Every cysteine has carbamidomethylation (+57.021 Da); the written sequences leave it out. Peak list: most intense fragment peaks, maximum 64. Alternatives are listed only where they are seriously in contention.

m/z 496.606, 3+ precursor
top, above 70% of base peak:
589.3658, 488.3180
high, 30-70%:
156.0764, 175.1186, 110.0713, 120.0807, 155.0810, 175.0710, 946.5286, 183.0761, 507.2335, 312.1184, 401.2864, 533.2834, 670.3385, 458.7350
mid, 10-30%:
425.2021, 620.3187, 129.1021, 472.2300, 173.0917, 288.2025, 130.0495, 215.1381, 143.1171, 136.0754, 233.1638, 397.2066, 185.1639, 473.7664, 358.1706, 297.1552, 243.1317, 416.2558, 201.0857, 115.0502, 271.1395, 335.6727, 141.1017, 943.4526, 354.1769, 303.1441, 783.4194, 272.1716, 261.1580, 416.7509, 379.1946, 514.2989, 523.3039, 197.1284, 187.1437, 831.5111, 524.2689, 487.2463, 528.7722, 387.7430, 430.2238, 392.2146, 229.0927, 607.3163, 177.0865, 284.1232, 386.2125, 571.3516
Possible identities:
* EAELVDK(gg)TSLIR | 99%
Chemical formula: C63H110N18O23
Monoisotopic mass: 1486.7991 Da
Backbone bonds with an ion: 9 of 11
Taxon: Mus musculus
Measured neutral mass: 1486.796 Da
Interpreted peaks:
mz,ion
173.0917,a2
175.1186,y1
183.0761,b2-H2O
201.0857,b2
288.2025,y2
312.1184,b3-H2O
401.2864,y3
416.2558,y6++
425.2021,b4-H2O
473.7664,y7++
488.3180,y4
514.2989,y8-H2O++
523.3039,y8++
524.2689,b5-H2O
571.3516,y5-H2O
589.3658,y5
831.5111,y6
946.5286,y7
Apparently also in the isolation window: DSNNLCLHFNPR, charge 3, m/z 496.23; its peaks: y2 272.1716, y3 386.2125, y4 533.2834, y5 670.3385, y6 783.4194, y7 943.4526

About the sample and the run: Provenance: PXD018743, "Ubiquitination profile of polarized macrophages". In terms of species, the sample is from Mus musculus. Sample conditions: material: macrophages; treatment: vehicle (PBS); extract: K-ε-GG ubiquitin remnant peptide enrichment. The peptides result from digestion with trypsin. Data were collected with HCD fragmentation on Q Exactive.